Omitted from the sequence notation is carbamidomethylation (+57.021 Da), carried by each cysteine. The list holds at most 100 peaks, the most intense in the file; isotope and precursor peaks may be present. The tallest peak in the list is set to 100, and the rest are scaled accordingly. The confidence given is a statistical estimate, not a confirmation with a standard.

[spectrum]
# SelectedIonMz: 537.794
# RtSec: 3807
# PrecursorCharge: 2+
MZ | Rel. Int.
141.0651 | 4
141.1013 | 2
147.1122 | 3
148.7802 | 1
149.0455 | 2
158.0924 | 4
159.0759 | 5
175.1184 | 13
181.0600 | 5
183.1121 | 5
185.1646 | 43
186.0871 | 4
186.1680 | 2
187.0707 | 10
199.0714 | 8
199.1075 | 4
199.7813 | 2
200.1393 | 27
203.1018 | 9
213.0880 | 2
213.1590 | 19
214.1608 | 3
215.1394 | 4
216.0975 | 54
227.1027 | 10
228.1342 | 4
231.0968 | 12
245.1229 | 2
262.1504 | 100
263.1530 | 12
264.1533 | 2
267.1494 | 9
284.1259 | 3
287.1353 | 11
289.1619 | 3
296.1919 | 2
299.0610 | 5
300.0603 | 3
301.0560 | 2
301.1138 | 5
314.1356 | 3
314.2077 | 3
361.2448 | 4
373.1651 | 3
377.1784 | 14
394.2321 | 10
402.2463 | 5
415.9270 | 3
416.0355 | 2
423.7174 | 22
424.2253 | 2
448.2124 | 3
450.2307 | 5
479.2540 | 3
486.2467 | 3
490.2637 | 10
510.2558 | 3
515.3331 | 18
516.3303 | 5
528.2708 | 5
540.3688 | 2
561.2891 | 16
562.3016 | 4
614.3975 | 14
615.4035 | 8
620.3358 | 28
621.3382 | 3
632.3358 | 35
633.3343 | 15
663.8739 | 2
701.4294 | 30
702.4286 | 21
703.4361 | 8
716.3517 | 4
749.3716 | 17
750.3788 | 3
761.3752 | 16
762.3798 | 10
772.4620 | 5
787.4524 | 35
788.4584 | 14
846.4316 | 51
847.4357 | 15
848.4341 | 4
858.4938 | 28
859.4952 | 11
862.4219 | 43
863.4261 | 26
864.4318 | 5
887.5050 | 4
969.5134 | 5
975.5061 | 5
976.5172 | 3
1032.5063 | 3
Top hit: VLTEAAIN[+0.9840]SR
Estimated confidence: 99%
Alternative assignments: none
Modifications: deamidation on N8; Formula: C45H79N13O17; Intensity explained: 39%; Bond coverage: 9 of 9; Precursor neutral mass: 1073.573 Da; Order not shown by the fragments: none
Interpreted peaks:
  158.09 y1-NH3
  175.12 y1
  185.16 a2
  186.17 a2 iso1
  213.16 b2
  214.16 b2 iso1
  245.12 y2-NH3
  262.15 y2
  263.15 y2 iso1
  264.15 y2 iso2
  296.19 b3-H2O
  314.21 b3
  377.18 y3
  479.25 y9-H2O 2+
  490.26 y4
  561.29 y5
  632.34 y6
  633.33 y6 iso1
  761.38 y7
  762.38 y7 iso1
  862.42 y8
  863.43 y8 iso1
  864.43 y8 iso2
  975.51 y9
  976.52 y9 iso1

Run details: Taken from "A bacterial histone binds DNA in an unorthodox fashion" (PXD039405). Recorded for this sample: organism: Bdellovibrio bacteriovorus; material: cells; extract: whole cell extract; method: Q Exactive, HCD, 120 min gradient. Proteins were subjected to digestion with trypsin. Fragmentation mode: HCD.